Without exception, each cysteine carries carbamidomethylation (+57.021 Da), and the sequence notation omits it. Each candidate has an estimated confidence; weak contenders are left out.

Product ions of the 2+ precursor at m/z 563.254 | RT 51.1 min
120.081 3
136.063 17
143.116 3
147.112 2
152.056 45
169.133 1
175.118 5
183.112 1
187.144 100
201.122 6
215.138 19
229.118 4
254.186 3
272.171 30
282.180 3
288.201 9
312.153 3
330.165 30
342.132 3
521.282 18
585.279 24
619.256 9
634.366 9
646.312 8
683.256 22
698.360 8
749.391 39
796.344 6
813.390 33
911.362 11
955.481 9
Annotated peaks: 175.12 y1, 272.17 y2, 683.26 y5, 342.13 y5++, 796.34 y6, 911.36 y7, 215.14 b2, 330.17 b3, 585.28 y5-H3PO4, 619.26 y5-CH4SO, 698.36 y6-H3PO4, 813.39 y7-H3PO4, 312.15 b3-H2O, 187.14 a2, 201.12 internal ID-CO, 229.12 internal ID
ID: TIDLPM[Oxidation]S[Phospho]PR, probability 0.99
PTMs: oxidation on M6 and phosphorylation on S7
Formula: C44H77N12O18PS
Monoisotopic mass: 1124.4937 Da
Intensity explained: 65%
Bond coverage: 5 of 8
Source protein: Signal transducer and activator of transcription 3 (STAT3, P40763)
Location: 721-729
Measured neutral mass: 1124.493 Da
Residues whose order the peaks leave open: T1-I2, P5-S7

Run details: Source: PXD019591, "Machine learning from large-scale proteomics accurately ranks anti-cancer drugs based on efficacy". The analysed material came from Homo sapiens. Proteomic and phosphoproteomic profiling of a panel of AML, esophageal and hepatocellular carcinoma cell lines, each grown in three independent cultures, to train a machine learning model that ranks anti-cancer drugs by efficacy. Runs are basal profiles without drug treatment. Protein cleavage by trypsin. Analysis was carried out on Q Exactive Plus.